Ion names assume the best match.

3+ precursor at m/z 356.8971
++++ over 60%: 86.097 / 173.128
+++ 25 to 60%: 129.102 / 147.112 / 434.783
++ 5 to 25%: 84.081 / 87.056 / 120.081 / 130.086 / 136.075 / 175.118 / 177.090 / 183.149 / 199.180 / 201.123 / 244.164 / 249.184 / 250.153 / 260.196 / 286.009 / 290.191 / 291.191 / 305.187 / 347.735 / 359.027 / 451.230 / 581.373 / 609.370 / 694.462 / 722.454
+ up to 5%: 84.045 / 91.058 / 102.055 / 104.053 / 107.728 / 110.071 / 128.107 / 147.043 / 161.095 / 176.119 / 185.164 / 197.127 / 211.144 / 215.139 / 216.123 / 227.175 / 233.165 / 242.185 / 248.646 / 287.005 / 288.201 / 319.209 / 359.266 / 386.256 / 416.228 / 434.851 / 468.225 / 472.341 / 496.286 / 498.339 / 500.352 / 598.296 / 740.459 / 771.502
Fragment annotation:
- y1 +K, 147.11
- y2 +L, 260.20
- y6, 771.50
- y6(2+), 386.26
- y7(2+) +P, 434.78
- y7(3+), 290.19
- b2 +SL, 201.12
- y1-H2O, 129.10
- y1-NH3, 130.09
- y2-H2O, 242.19
- a2, 173.13
- int(LP-CO), 183.15
- int(IL-CO), 199.18
- int(LP), 211.14
- int(IL), 227.18
- int(PLRE), 496.29
- int(PLREI), 609.37
- int(PLREIL), 722.45
- imm. E-H2O, 84.05
- imm. K-NH3, 84.08
- imm. L/I, 86.10
- imm. E, 102.06
Candidate: SLPLREILK
P(correct): 0.99
Precursor neutral mass: 1067.669 Da | Residues the ladder does not order: S1-L2, L4-I7

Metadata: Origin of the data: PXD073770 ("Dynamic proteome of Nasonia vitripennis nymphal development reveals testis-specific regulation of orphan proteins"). The material is from Nasonia vitripennis. The proteins underwent trypsin digestion. Data acquired on Q Exactive HF.